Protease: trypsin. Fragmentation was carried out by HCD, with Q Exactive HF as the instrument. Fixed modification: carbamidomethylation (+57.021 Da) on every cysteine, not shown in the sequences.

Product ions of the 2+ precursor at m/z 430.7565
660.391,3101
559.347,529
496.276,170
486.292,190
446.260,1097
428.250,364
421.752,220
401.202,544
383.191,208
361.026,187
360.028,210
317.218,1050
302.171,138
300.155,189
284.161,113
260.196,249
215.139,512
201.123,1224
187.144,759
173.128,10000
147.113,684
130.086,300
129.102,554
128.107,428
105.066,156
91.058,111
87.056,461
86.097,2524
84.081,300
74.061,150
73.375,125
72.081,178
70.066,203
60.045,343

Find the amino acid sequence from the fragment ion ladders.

Precursor: m/z 430.7565; charge: 2+; neutral mass: 859.498 Da.

y series read C-terminus first; origin at water plus a proton (19.018):
y1 147.113: +128.095 = K
y2 260.196: +113.083 = L/I
y3 317.218: +57.022 = G
y4 446.260: +129.042 = E
y5 559.347: +113.087 = L/I
y6 660.391: +101.044 = T
MH+ minus the last y ion: 200.11 = a gap that fits L/I + S, or T + V (order open)

b series (read from the N-terminus; start 1.007, a proton):
b2 201.123: +200.116 = a gap that fits L/I + S, or T + V (order open)
b3 302.171: +101.048 = T

From these steps alone: (200.116 Da)TLEGLK. L = Leu or Ile.

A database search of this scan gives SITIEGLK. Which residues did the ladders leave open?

200.116: SI, 200.116 by calculation
Total: 859.501 Da calculated, 859.498 Da from the precursor.

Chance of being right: 99%
Marked peaks: a1 (60.045); immonium T (74.061); immonium K-NH3 (84.081); immonium L/I (86.097); y1-H2O (129.102); y1-NH3 (130.086); y1 (147.113); a2 (173.128); int(IT-CO) (187.144); b2 (201.123); int(IT) (215.139); y2 (260.196); b3-H2O (284.161); int(IEG) (300.155); b3 (302.171); y3 (317.218); int(TIEG) (401.202); precursor-H2O++ (421.752); y4-H2O (428.250); y4 (446.260); y5 (559.347); y6 (660.391)